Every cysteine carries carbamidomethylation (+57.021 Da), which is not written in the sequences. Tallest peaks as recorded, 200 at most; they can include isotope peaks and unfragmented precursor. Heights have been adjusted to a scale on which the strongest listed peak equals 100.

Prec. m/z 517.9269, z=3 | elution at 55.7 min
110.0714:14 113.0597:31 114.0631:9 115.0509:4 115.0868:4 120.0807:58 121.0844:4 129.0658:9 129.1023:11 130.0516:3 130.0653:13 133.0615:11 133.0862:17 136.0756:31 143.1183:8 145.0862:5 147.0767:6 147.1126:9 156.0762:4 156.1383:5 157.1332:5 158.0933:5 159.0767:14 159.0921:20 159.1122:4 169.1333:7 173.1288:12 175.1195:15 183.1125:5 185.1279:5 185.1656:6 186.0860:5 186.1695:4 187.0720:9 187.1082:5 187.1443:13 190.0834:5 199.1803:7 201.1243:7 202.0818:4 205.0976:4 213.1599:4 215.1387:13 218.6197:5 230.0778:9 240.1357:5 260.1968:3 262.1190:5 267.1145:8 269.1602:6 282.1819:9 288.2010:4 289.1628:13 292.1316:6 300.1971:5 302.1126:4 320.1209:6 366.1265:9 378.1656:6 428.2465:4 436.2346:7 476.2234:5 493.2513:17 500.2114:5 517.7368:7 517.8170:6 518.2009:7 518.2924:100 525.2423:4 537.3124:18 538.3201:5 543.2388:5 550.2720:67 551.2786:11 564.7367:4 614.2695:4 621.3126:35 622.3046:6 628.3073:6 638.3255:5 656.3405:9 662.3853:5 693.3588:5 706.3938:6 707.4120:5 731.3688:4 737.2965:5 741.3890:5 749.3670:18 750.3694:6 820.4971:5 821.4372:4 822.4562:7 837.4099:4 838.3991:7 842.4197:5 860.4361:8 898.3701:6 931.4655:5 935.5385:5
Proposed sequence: ISVAGGGGGFGAAGGFGGR (prob. 99%)
Monoisotopic mass: 1550.7590 Da | Precursor mass error: -0.1 ppm | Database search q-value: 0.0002 | Taxon: Homo sapiens
Peak identities:
ion	m/z
immonium F	120.08
immonium F+i	121.08
y3^2	145.09
y1-17	158.09
a2	173.13
y1	175.12
b2-18	183.11
internal-AGG	186.09
b2	201.12
y4^2	218.62
internal-GGF	262.12
b3-18	282.18
y3	289.16
b3	300.20
b5	428.25
y4	436.23
y5-17	476.22
y5	493.25
y6	550.27
y6+i	551.28
y7	621.31
b9-18	638.33
b9	656.34
y9	749.37
y9+i	750.37
b11-18	842.42
b11	860.44
b12	931.47

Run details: Derived from Homo sapiens. The sample: material: laser-microdissected kidney biopsy tissue (FFPE); clinical group: idiopathic nephrotic syndrome. The proteins were cleaved with trypsin. MS instrument: Orbitrap Exploris 480 | fragmentation: HCD.